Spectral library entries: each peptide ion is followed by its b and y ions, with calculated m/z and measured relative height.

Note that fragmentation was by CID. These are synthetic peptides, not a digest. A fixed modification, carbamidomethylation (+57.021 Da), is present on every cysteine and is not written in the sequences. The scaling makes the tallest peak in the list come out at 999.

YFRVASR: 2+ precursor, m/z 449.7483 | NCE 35
175.119 214 y1
262.151 65 y2
294.682 97 y5(2+)
311.139 95 b2
319.176 3 b5(2+)
333.188 182 y3
362.692 8 b6(2+)
368.217 71 y6(2+)
432.257 999 y4
467.240 165 b3
566.309 50 b4
588.358 14 y5
637.346 191 b5
724.378 264 b6
735.426 3 y6

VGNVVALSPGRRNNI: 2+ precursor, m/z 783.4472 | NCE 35
271.140 417 b3
370.208 398 b4
413.736 102 y7(2+)
457.252 113 y8(2+)
469.277 149 b5
513.794 87 y9(2+)
516.289 332 y4
540.314 256 b6
549.312 169 y10(2+)
598.847 276 y11(2+)
603.857 717 b12(2+)
648.381 228 y12(2+)
653.398 270 b7
660.878 999 b13(2+)
672.390 63 y5
705.402 207 y13(2+)
733.913 190 y14(2+)
740.430 180 b8
826.464 382 y7
837.483 62 b9
894.504 13 b10
913.496 309 y8
1026.580 166 y9
1050.605 369 b11
1097.617 288 y10
1196.686 124 y11
1206.707 12 b12
1320.750 10 b13

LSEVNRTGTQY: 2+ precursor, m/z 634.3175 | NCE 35
182.081 9 y1
201.123 59 b2
310.140 125 y2
330.166 124 b3
350.193 3 b6(2+)
411.187 88 y3
420.204 13 y7(2+)
429.227 165 b8(2+)
429.234 165 b4
468.209 84 y4
469.738 62 y8(2+)
479.751 70 b9(2+)
534.259 171 y9(2+)
543.277 75 b5
543.781 999 b10(2+)
569.257 452 y5
577.775 151 y10(2+)
699.378 522 b6
725.358 184 y6
800.426 339 b7
839.401 516 y7
857.448 146 b8
938.469 310 y8
958.495 317 b9
1067.512 150 y9
1086.554 52 b10
1154.544 37 y10

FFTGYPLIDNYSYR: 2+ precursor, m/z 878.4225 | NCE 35
295.144 10 b2
338.182 4 y2
396.192 22 b3
425.214 33 y3
453.213 10 b4
522.261 1 y8(2+)
570.788 98 y9(2+)
588.278 120 y4
616.277 193 b5
652.320 18 y10(2+)
680.830 2 y11(2+)
702.321 54 y5
713.329 64 b6
731.354 80 y12(2+)
804.888 11 y13(2+)
817.348 155 y6
826.413 29 b7
930.432 62 y7
939.497 59 b8
1043.516 27 y8
1054.524 24 b9
1140.568 999 y9
1168.567 9 b10
1303.632 34 y10
1331.631 9 b11
1360.653 58 y11
1418.663 5 b12
1461.701 23 y12
1581.726 7 b13
1608.769 1 y13

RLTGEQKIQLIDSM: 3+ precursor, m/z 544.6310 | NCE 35
186.124 1 b3(2+)
237.090 32 y2
270.192 3 b2
279.156 4 b5(2+)
343.185 5 b6(2+)
352.117 92 y3
371.240 6 b3
407.233 27 b7(2+)
428.262 15 b4
463.775 44 b8(2+)
465.201 24 y4
474.265 5 y8(2+)
527.804 112 b9(2+)
538.294 1 y9(2+)
557.304 12 b5
578.285 58 y5
584.346 100 b10(2+)
640.888 999 b11(2+)
685.363 19 b6
698.401 256 b12(2+)
706.344 11 y6
738.392 2 y13(2+)
741.917 337 b13(2+)
813.458 6 b7
819.428 8 y7
926.542 1 b8
947.523 2 y8
1075.582 1 y9

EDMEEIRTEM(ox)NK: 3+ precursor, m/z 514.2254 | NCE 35
147.113 1 y1
245.077 16 b2
261.156 86 y2
269.121 5 y4(2+)
319.644 41 y5(2+)
376.117 7 b3
397.695 601 y6(2+)
408.191 59 y3
452.197 5 b7(2+)
454.237 616 y7(2+)
502.721 999 b8(2+)
505.160 601 b4
518.758 169 y8(2+)
537.234 26 y4
567.243 6 b9(2+)
583.280 624 y9(2+)
634.202 20 b5
638.281 128 y5
648.800 91 y10(2+)
697.782 30 b11(2+)
706.313 29 y11(2+)
747.287 1 b6
794.383 5 y6
903.388 2 b7

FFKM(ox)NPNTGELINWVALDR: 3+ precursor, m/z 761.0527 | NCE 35
212.123 1 b3(2+)
285.641 2 b4(2+)
287.171 5 y5(2+)
290.146 87 y2
295.144 31 b2
380.211 9 y6(2+)
391.189 5 b6(2+)
403.230 146 y3
423.239 33 b3
437.233 31 y7(2+)
448.210 22 b7(2+)
474.267 555 y4
493.775 30 y8(2+)
498.734 73 b8(2+)
527.245 27 b9(2+)
550.317 15 y9(2+)
570.274 27 b4
573.336 497 y5
591.766 140 b10(2+)
643.349 12 y11(2+)
648.308 376 b11(2+)
684.317 161 b5
693.872 23 y12(2+)
704.850 439 b12(2+)
781.370 36 b6
799.420 149 y14(2+)
854.911 242 b14(2+)
856.442 176 y15(2+)
873.458 999 y7
895.413 233 b7
904.445 214 b15(2+)
929.959 18 y16(2+)
939.964 121 b16(2+)
986.542 421 y8
994.007 170 y17(2+)
996.461 128 b8
996.506 128 b17(2+)
1054.020 44 b18(2+)
1067.541 24 y18(2+)
1099.626 109 y9
1182.525 56 b10
1228.668 30 y10
1285.690 64 y11
1295.609 51 b11
1386.738 19 y12
1408.693 41 b12
1500.781 2 y13
1522.736 7 b13

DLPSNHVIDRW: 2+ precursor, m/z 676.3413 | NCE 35
205.097 2 y1
229.118 5 b2
326.171 3 b3
361.198 76 y2
382.190 1 b7(2+)
413.203 13 b4
413.222 13 y6(2+)
470.243 26 y7(2+)
476.225 45 y3
496.246 5 b9(2+)
513.759 24 y8(2+)
527.246 4 b5
562.286 999 y9(2+)
574.296 53 b10(2+)
589.309 99 y4
618.828 467 y10(2+)
664.305 17 b6
688.378 67 y5
763.373 50 b7
825.437 59 y6
876.457 26 b8
939.480 22 y7
991.484 30 b9
1026.512 30 y8
1123.564 53 y9
1147.585 4 b10
1236.648 1 y10

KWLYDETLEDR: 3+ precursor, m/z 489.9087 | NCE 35
158.094 3 b2(2+)
175.119 38 y1
210.098 9 y3(2+)
266.640 168 y4(2+)
290.146 136 y2
296.168 2 b4(2+)
315.182 17 b2
317.164 202 y5(2+)
353.682 20 b5(2+)
381.685 26 y6(2+)
418.203 157 b6(2+)
419.188 999 y3
428.266 104 b3
439.199 32 y7(2+)
468.727 318 b7(2+)
520.730 49 y8(2+)
525.269 477 b8(2+)
532.273 430 y4
577.272 9 y9(2+)
589.790 105 b9(2+)
591.329 98 b4
633.320 168 y5
647.304 13 b10(2+)
670.312 20 y10(2+)
706.356 85 b5
762.363 15 y6
835.398 145 b6
877.390 3 y7
936.446 139 b7
1040.453 1 y8
1049.530 12 b8
1153.537 1 y9
1293.600 1 b10

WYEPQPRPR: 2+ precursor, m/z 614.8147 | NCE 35
175.119 22 y1
263.166 29 y4(2+)
272.172 102 y2
327.196 17 y5(2+)
350.150 113 b2
375.722 999 y6(2+)
428.273 21 y3
440.243 142 y7(2+)
479.193 141 b3
479.233 141 b7(2+)
521.775 119 y8(2+)
525.326 251 y4
576.245 45 b4
653.384 24 y5
704.304 27 b5
750.437 348 y6
801.357 22 b6
879.480 85 y7
957.458 95 b7
1042.543 23 y8
1054.510 42 b8

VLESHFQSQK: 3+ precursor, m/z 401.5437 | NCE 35
138.089 1 y2(2+)
147.113 3 y1
181.605 1 y3(2+)
213.160 116 b2
275.171 1 y2
283.650 4 b5(2+)
319.169 6 y5(2+)
342.202 8 b3
357.184 6 b6(2+)
362.203 8 y3
387.698 47 y6(2+)
421.214 2 b7(2+)
429.234 1 b4
431.214 84 y7(2+)
464.730 1 b8(2+)
490.262 7 y4
495.736 999 y8(2+)
528.759 3 b9(2+)
552.278 270 y9(2+)
566.293 3 b5
637.330 12 y5
713.362 1 b6
774.389 1 y6
841.420 1 b7
861.421 2 y7
928.452 1 b8

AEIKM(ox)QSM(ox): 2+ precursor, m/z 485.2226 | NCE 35
166.053 347 y1
201.087 691 b2
253.085 331 y2
295.154 56 b5(2+)
314.171 273 b3
359.184 34 b6(2+)
381.144 47 y3
385.183 625 y6(2+)
402.700 377 b7(2+)
449.704 412 y7(2+)
528.179 241 y4
589.301 85 b5
656.274 997 y5
717.360 551 b6
769.358 999 y6
804.392 766 b7

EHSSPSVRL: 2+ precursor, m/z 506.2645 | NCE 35
221.090 167 b4(2+)
267.109 432 b2
288.203 81 y2
313.132 1 b6(2+)
354.141 93 b3
387.271 65 y3
440.717 176 b8(2+)
441.173 176 b4
441.743 188 y8(2+)
474.303 60 y4
538.226 2 b5
571.356 758 y5
625.258 3 b6
658.388 397 y6
724.326 8 b7
745.420 999 y7
882.479 1 y8

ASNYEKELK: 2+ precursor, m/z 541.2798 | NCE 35
159.076 16 b2
259.171 16 y4(2+)
260.197 438 y2
273.119 80 b3
323.692 7 y5(2+)
347.164 17 b6(2+)
389.239 195 y3
405.224 49 y6(2+)
411.685 24 b7(2+)
436.183 122 b4
462.245 999 y7(2+)
468.227 14 b8(2+)
505.761 934 y8(2+)
517.334 372 y4
565.225 129 b5
646.377 564 y5
693.320 75 b6
809.440 512 y6
822.363 642 b7
923.483 290 y7
935.447 544 b8
1010.515 27 y8